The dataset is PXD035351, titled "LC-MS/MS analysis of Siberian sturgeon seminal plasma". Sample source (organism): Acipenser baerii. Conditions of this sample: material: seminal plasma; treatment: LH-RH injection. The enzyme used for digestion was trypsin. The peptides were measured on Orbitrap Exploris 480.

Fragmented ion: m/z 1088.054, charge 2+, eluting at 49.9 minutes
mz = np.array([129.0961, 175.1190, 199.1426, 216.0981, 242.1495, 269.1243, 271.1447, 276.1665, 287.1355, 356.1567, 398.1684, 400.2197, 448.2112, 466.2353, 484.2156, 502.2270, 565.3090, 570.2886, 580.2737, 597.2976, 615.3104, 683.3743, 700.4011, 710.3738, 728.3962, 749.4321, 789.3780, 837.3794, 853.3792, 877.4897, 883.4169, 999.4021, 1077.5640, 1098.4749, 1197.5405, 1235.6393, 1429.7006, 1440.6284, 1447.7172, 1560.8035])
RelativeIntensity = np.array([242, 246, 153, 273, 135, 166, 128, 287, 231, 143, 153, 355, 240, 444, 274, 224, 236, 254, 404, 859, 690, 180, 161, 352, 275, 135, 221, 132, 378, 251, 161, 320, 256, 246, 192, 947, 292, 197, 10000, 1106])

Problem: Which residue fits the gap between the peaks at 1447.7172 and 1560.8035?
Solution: Delta = 113.0863; match: leucine or isoleucine (L/I) (residue mass 113.0841).

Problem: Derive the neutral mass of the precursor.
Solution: 2174.093 Da, found by subtracting 1.00728 from the m/z and multiplying the difference by 2.

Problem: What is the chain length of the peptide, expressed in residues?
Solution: Number of residues: 20.

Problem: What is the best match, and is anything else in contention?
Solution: SQGTQLIPDSAAEQALVYQR [high, 99%]

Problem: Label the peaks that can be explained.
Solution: 175.1190 (y_1) | 216.0981 (b_2) | 242.1495 (int. QL) | 269.1243 (int. QGT-18) | 287.1355 (int. QGT) | 356.1567 (b_4-18) | 400.2197 (int. GTQL) | 484.2156 (b_5-18) | 502.2270 (b_5) | 565.3090 (y_4) | 597.2976 (b_6-18) | 615.3104 (b_6) | 700.4011 (a_7) | 728.3962 (b_7) | 749.4321 (y_6) | 877.4897 (y_7) | 1077.5640 (y_9) | 1235.6393 (y_11) | 1429.7006 (y_13-18) | 1447.7172 (y_13) | 1560.8035 (y_14)

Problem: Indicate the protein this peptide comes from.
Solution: Glutathione S-transferase A (EOD39_0909, A0A444UK41, Acipenser ruthenus), residues 83 to 102.

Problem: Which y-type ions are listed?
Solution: y1, y4, y6, y7, y9, y11, y13 and y14.

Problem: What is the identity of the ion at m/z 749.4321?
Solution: m/z 749.4321, ion y_6, the last 6 residues (ALVYQR), charge 1+.